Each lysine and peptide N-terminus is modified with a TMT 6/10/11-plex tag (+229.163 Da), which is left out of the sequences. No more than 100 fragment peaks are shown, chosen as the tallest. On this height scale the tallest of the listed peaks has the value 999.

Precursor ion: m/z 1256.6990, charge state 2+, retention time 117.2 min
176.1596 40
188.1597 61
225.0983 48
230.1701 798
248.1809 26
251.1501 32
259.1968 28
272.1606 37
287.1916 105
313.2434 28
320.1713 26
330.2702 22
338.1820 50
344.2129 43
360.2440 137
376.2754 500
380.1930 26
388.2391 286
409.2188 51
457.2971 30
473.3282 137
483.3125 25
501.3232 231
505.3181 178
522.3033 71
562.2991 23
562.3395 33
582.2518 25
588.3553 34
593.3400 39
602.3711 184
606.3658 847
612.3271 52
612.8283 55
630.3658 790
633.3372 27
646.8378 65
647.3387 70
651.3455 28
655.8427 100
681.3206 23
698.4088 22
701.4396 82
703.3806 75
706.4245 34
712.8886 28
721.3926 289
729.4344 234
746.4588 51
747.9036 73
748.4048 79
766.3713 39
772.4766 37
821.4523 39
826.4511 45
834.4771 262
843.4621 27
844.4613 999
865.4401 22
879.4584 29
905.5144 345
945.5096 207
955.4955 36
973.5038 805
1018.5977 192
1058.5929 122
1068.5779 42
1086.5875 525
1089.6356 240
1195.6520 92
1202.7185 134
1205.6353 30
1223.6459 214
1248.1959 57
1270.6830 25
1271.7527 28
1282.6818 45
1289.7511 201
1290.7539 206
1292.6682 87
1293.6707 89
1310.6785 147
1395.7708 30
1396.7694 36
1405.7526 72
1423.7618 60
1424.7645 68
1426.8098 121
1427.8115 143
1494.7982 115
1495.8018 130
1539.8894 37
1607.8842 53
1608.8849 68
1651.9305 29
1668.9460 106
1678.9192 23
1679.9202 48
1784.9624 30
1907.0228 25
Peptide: GTLEVDELHSLALALDTEK 99%
Modifications: only the fixed ones
Theoretical neutral mass: 2511.3838 Da
Intensity explained: 92%
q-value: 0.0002
Protein's organism: Drosophila melanogaster
Residues the ladder does not order: none
Explained peaks: HS internal (225.0983), whole tag (230.1701), LH internal (251.1501), a1 (259.1968), SLA internal (272.1606), b1 (287.1916), LHS-H2O internal (320.1713), LHS internal (338.1820), a2 (360.2440), y1 (376.2754), ELH internal (380.1930), b2 (388.2391), HSLA internal (409.2188), a3 (473.3282), b3-H2O (483.3125), b3 (501.3232), y2 (505.3181), y3-H2O (588.3553), a4 (602.3711), y3 (606.3658), b9++ (612.3271), b9++ isotope (612.8283), b4 (630.3658), b10-H2O++ (646.8378), b10-H2O++ isotope (647.3387), b10++ (655.8427), a5 (701.4396), y4-H2O (703.3806), y4 (721.3926), b5 (729.4344), b12++ (747.9036), b12++ isotope (748.4048), b6-H2O (826.4511), y5 (834.4771), b6 (844.4613), y6 (905.5144), a7 (945.5096), b7-H2O (955.4955), b7 (973.5038), y7 (1018.5977), a8 (1058.5929), b8-H2O (1068.5779), b8 (1086.5875), y8 (1089.6356), a9 (1195.6520), y9 (1202.7185), b9-H2O (1205.6353), b9 (1223.6459), prec-NH3++ (1248.1959), a10 (1282.6818), y10 (1289.7511), y10 isotope (1290.7539), b10-H2O (1292.6682), b10-H2O isotope (1293.6707), b10 (1310.6785), a11 (1395.7708), a11 isotope (1396.7694), b11-H2O (1405.7526), b11 (1423.7618), b11 isotope (1424.7645), y11 (1426.8098), y11 isotope (1427.8115), b12 (1494.7982), b12 isotope (1495.8018), y12 (1539.8894), b13 (1607.8842), b13 isotope (1608.8849), y13 (1668.9460), b14 (1678.9192), b16 (1907.0228)

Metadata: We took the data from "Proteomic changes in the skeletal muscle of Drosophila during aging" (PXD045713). Organism of origin: Drosophila melanogaster. Proteins were digested with trypsin. Instrument: Orbitrap Fusion; fragmentation: HCD.